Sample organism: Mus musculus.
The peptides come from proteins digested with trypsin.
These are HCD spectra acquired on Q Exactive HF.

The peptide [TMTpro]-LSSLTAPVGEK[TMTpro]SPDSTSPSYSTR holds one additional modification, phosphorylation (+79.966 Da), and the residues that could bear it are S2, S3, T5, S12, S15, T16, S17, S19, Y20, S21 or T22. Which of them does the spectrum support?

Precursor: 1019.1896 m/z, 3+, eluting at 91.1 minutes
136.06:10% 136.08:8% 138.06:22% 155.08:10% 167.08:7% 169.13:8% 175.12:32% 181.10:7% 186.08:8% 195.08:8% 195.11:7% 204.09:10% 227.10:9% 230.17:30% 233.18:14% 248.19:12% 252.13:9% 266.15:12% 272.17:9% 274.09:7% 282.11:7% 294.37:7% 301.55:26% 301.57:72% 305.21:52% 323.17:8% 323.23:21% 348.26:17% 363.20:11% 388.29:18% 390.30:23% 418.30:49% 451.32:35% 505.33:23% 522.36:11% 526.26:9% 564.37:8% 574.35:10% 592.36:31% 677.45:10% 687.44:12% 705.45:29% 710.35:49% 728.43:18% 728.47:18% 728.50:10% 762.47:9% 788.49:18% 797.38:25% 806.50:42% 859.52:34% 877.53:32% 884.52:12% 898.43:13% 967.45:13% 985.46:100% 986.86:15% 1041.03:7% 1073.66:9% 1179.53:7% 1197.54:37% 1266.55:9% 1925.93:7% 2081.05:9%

What is seen for y9 at 985.46 and y11 at 1197.54 fits S12 and does not fit S15. Supporting ion data: y8 at 898.43, y9 at 985.46 and y11 at 1197.54. Fit: S12, not T16. Putting the modification on S12 matches y7 at 797.38, y9 at 985.46 and y11 at 1197.54; putting it on S17 does not. Site assignment: S12 ([TMTpro]-LSSLTAPVGEK[TMTpro]S[Phospho]PDSTSPSYSTR).

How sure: 99%
Marked peaks:
- y1 +R, 175.12
- y3 +ST, 363.20
- y4 +Y, 526.26
- y6 +PS, 710.35
- y7 +S, 797.38
- y8 +T, 898.43
- y9 +S, 985.46
- y11 +PD, 1197.54
- b1 +[TMTpro]-L, 418.30
- b2 +S, 505.33
- b3 +S, 592.36
- b4 +L, 705.45
- b5 +T, 806.50
- b6 +A, 877.53
- b8 +PV, 1073.66
- y9-H2O, 967.45
- y11-H2O, 1179.53
- y12-H3PO4, 1266.55
- y17-H3PO4, 2081.05
- y17-H3PO4²⁺, 1041.03
- b3-H2O, 574.35
- b4-H2O, 687.44
- b5-H2O, 788.49
- b6-H2O, 859.52
- a1, 390.30
- a3, 564.37
- a4, 677.45
- immonium Y, 136.08
- whole tag, 305.21